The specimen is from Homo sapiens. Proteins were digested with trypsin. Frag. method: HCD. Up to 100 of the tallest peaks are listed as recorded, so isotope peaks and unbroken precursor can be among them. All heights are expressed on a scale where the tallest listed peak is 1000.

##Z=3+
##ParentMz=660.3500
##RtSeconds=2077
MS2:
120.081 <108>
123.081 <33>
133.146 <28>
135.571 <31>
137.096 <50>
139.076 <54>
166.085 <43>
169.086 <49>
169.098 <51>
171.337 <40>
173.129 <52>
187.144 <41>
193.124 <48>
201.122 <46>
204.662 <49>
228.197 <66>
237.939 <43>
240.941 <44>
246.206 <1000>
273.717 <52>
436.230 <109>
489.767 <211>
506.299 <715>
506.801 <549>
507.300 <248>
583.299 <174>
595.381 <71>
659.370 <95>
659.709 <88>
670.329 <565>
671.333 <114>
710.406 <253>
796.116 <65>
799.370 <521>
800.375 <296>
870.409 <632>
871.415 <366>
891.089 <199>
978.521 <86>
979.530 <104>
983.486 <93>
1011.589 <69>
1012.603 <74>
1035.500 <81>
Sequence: APVTLLDAQSLAQ[+0.9840]SFFNR 99%
Modifications: deamidation on Q13 | Mass error: +6.1 ppm | Share of listed intensity explained: 47% | Bond coverage: 9 of 17
Peak labels: y3 436.23 | y4 583.30 | y5 670.33 | y6 799.37 | y7 870.41 | y8 983.49 | b2 169.10 | b6 595.38 | b7 710.41 | b10-H2O 978.52 | internal VT-CO 173.13 | internal VT 201.12 | Imm-F 120.08 | y5 isotope 671.33 | y6 isotope 800.38 | y7 isotope 871.42 | b10-H2O isotope 979.53